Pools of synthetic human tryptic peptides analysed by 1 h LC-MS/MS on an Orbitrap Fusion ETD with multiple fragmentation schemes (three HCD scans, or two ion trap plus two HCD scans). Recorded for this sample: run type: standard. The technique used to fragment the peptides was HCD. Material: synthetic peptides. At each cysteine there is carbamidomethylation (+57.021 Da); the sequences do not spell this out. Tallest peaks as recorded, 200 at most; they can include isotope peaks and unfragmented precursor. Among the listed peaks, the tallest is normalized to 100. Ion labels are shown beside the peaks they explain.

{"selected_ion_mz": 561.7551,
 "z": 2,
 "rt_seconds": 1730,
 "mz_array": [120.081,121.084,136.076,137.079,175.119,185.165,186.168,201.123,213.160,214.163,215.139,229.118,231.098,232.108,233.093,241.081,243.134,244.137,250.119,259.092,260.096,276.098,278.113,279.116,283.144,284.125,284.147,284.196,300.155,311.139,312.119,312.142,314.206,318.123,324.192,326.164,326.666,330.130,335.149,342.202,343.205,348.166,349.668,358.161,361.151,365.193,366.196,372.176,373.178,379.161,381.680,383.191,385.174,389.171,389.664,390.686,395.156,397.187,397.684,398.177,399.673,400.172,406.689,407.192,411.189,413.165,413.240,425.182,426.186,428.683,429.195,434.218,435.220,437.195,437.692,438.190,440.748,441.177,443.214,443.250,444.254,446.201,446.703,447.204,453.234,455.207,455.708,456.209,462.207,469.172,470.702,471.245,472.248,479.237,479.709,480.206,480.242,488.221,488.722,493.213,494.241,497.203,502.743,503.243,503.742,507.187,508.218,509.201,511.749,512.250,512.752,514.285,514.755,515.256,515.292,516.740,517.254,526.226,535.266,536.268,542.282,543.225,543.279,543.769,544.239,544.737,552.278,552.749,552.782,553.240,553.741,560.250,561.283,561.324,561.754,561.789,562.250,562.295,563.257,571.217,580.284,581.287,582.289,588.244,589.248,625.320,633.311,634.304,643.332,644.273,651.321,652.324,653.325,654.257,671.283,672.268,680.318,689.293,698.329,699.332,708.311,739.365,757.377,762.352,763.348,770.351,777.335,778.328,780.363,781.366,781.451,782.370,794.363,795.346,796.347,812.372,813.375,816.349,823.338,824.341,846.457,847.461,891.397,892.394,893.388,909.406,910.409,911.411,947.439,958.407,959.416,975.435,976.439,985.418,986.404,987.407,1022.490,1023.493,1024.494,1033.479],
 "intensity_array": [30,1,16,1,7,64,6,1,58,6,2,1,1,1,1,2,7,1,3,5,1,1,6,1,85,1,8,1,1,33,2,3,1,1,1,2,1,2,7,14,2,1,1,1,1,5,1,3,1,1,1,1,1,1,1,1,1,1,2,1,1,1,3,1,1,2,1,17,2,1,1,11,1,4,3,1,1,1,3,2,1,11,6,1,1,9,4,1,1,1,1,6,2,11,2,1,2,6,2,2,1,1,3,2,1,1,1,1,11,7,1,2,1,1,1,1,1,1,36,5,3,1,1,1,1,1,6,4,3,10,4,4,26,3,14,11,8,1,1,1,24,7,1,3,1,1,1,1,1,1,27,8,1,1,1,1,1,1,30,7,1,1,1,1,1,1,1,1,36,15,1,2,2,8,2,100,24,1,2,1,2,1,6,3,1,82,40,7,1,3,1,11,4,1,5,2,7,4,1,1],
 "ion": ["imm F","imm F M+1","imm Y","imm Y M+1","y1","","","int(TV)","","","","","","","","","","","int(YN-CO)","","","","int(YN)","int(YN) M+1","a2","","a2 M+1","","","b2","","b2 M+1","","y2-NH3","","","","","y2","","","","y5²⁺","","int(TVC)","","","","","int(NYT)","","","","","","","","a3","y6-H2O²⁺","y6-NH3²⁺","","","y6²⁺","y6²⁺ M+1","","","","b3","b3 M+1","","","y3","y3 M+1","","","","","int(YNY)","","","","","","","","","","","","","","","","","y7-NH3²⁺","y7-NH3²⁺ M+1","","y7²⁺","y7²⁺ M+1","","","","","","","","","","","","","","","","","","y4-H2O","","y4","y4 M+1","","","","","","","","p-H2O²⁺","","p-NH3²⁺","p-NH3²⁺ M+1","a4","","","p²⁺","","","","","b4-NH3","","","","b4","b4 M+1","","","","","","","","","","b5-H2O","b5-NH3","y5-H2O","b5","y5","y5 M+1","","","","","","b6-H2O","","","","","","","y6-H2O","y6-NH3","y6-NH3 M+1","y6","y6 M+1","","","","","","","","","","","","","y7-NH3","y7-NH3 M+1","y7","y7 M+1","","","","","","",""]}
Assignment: FYNYTVCR
Conf.: very strong
Elemental formula: C51H71N13O14S
Precursor error: -0.7 ppm
Intensity explained: 44%
Bonds covered: 7 of 7
Observed mass: 1121.496 Da
Order taken from the database: none